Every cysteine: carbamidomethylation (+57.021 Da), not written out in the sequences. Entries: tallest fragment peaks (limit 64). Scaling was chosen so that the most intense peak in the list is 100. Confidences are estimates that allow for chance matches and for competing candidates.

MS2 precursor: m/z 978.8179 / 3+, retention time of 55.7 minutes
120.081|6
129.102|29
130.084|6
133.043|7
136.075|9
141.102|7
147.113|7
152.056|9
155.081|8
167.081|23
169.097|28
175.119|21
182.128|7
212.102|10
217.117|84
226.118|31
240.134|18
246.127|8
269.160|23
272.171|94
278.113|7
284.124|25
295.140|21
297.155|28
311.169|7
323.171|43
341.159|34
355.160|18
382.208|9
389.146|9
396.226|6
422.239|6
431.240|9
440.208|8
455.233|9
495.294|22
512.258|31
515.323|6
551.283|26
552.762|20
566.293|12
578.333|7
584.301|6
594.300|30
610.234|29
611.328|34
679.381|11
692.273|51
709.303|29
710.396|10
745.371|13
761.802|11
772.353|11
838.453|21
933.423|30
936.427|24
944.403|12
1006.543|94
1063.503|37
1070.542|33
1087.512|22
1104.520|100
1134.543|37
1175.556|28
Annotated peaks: PA-CO internal = 141.10, PG internal = 155.08, PA internal = 169.10, y1 = 175.12, GPG internal = 212.10, AGP internal = 226.12, PAA internal = 240.13, y2 = 272.17, PAD internal = 284.12, AGPA internal = 297.16, PADA internal = 355.16, PAGAV internal = 396.23, PGPGL internal = 422.24, y9 2+ = 440.21, y5-H3PO4 = 455.23, b6 = 495.29, y6-H3PO4 = 512.26, PGPGLE internal = 551.28, y12 2+ = 552.76, b7-H2O = 578.33, y6 = 610.23, y7-H3PO4 = 611.33, b8-H2O = 679.38, y7-NH3 = 692.27, y7 = 709.30, y8-H3PO4 = 710.40, y10-H3PO4 = 838.45, y10 = 936.43, y12-H3PO4 = 1006.54, y25-H3PO4 2+ = 1070.54, y12 = 1104.52, y13 = 1175.56
ID: AALPAATTPGPGLETAGPADAPAGAVVGGGS(ph)PR, 90%
Elemental formula: C123H201N36O45P; Precursor mass error: +1.2 ppm; Intensity explained: 60%; Bonds covered: 9 of 32; Source protein: D site-binding protein (DBP, Q10586); Location: 56-88; Taxon: Homo sapiens; Neutral mass: 2933.432 Da

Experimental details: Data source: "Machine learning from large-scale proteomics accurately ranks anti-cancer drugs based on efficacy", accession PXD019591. Taxon: Homo sapiens. The proteins had been digested by trypsin. Source instrument: Q Exactive Plus.